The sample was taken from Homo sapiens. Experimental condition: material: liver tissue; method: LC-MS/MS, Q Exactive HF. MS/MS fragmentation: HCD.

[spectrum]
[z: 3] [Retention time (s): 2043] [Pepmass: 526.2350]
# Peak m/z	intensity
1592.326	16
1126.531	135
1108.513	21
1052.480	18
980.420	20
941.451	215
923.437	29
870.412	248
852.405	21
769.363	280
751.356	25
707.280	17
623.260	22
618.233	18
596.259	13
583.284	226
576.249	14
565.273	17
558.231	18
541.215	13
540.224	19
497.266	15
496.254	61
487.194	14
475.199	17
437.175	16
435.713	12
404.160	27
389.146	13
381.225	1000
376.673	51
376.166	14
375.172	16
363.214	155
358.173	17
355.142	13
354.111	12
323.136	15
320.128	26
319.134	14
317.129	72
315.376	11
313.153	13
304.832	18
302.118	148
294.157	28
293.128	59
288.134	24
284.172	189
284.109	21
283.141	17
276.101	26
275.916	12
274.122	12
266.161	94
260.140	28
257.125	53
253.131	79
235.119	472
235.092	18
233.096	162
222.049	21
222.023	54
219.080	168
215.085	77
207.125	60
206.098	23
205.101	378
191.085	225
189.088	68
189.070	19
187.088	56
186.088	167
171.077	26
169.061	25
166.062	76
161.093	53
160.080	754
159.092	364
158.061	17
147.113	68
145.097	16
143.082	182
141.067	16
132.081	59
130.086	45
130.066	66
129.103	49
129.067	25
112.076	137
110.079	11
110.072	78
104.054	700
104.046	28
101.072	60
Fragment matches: 147.113 y1 +K, 284.172 y2 +H, 381.225 y3 +P, 496.254 y4 +D, 583.284 y5 +S, 769.363 y6 +W, 870.412 y7 +T, 435.713 y7++, 941.451 y8 +A, 1126.531 y10 +GQ, 233.096 b2 +MT, 320.128 b3 +S, 707.280 b7, 129.103 y1-H2O, 130.086 y1-NH3, 266.161 y2-H2O, 363.214 y3-H2O, 565.273 y5-H2O, 283.141 y5-H2O++, 751.356 y6-H2O, 376.673 y6-NH3++, 852.405 y7-H2O, 923.437 y8-H2O, 1052.480 y9-NH3, 1108.513 y10-H2O, 215.085 b2-H2O, 302.118 b3-H2O, 618.233 b6-H2O, 205.101 a2, 161.093 internal-TS-CO, 171.077 internal-TS-H2O, 186.088 internal-GQ, 189.070 internal-MG, 189.088 internal-TS, 191.085 internal-SM-CO, 207.125 internal-PH-CO, 219.080 internal-SM, 235.119 internal-PH, 257.125 internal-GQA, 260.140 internal-TW-CO, 276.101 internal-SMG, 288.134 internal-TW, 317.129 internal-MGQ, 358.173 internal-GQAT, 389.146 internal-WSD, 404.160 internal-SMGQ, 437.175 internal-SDPH, 101.072 imm(Q), 104.054 imm(M), 110.072 imm(H), 159.092 imm(W)
Candidate: MTSMGQATWSDPHK, 99%
PTMs: none
Molecular formula: C66H101N19O22S2
Species: Homo sapiens
Observed mass: 1575.683 Da
Order not shown by the fragments: M1-T2, G5-Q6